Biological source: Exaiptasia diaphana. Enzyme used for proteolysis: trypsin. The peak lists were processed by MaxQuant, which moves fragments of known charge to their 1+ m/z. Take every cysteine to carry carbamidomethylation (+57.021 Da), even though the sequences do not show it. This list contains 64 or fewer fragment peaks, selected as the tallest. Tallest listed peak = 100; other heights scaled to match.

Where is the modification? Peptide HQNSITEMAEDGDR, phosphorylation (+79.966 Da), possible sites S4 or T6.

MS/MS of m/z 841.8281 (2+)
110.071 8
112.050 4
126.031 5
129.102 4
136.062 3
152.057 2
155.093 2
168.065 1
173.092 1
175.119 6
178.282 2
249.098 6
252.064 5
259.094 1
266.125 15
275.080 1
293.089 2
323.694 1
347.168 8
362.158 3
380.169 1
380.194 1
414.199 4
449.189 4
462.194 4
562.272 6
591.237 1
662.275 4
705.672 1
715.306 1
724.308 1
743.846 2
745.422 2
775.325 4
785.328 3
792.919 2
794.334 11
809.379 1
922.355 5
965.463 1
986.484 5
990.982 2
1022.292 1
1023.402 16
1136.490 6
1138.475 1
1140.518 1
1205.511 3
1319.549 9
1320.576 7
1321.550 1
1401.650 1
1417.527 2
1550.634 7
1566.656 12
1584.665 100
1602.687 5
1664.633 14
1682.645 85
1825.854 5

HQNS(ph)ITEMAEDGDR, with S4 as the site. S4, not T6, is consistent with y9 at 1023.402 and y10 at 1136.490.

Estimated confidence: confident, 99%
Assigned peaks:
y1 175.119
y3 347.168
y4 462.194
y5 591.237
y6 662.275
y8 922.355
y9 1023.402
y10 1136.490
y12 1417.527
b2 266.125
b3 380.169
y11-H3PO4 1205.511
y12-H3PO4 1319.549
y13-H3PO4++ 724.308
b2-NH3 249.098
b3-H2O 362.158
b4-H3PO4 449.189
b5-H3PO4 562.272
precursor 1682.645
Imm-H 110.071